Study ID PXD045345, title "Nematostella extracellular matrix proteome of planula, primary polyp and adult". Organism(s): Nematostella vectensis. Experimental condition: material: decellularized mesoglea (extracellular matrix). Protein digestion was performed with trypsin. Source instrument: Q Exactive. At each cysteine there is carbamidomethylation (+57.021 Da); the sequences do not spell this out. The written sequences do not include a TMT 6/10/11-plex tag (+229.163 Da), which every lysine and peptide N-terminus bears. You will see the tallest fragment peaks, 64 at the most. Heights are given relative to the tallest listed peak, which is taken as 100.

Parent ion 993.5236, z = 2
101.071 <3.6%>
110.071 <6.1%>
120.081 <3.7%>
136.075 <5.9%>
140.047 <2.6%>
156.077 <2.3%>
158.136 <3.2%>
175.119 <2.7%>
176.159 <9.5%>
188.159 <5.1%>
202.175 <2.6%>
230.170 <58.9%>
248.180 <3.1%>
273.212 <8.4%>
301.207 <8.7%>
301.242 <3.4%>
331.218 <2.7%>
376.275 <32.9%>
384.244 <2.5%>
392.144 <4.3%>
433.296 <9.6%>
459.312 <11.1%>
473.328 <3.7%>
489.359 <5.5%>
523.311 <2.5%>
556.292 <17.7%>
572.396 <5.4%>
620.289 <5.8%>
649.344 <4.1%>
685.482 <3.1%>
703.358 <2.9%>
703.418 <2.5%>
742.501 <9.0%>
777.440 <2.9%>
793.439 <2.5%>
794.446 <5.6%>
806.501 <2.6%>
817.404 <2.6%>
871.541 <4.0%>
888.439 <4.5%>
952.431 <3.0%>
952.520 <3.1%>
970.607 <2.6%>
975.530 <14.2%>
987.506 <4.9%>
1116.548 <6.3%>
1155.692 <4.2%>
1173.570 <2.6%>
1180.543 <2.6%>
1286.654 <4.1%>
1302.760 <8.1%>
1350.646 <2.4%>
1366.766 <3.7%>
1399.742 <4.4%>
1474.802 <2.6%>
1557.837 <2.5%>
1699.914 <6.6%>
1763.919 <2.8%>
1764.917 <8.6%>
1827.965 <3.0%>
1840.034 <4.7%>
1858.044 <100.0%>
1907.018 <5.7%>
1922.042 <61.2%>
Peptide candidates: {"AM(+15.99)GDFGGAVEGLLM(+15.99)K": 0.90}
Calculated monoisotopic mass: 1985.0368 Da | Precursor error: -2.1 ppm | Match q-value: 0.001 | Protein: Very long-chain specific acyl-CoA dehydrogenase, mitochondrial (NEMVEDRAFT_v1g226991, A7SA87) | Order not fixed by the main ion series: M2-D4, F5-A8, V9-E10, G11-L12
Matched peaks: 120.081 -> F immonium; 230.170 -> tag ion; 273.212 -> a1; 301.207 -> b1; 376.275 -> y1; 384.244 -> b2-CH4SO; 459.312 -> y2-CH4SO; 523.311 -> y2; 556.292 -> b4-CH4SO; 572.396 -> y3-CH4SO; 620.289 -> b4; 685.482 -> y4-CH4SO; 703.358 -> b5-CH4SO; 742.501 -> y5-CH4SO; 806.501 -> y5; 817.404 -> b7-CH4SO; 871.541 -> y6-CH4SO; 888.439 -> b8-CH4SO; 952.431 -> b8; 970.607 -> y7-CH4SO; 987.506 -> b9-CH4SO; 1116.548 -> b10-CH4SO; 1155.692 -> y10-CH4SO; 1173.570 -> b11-CH4SO; 1180.543 -> b10; 1286.654 -> b12-CH4SO; 1302.760 -> y11-CH4SO; 1350.646 -> b12; 1366.766 -> y11; 1399.742 -> b13-CH4SO; 1474.802 -> y13-CH4SO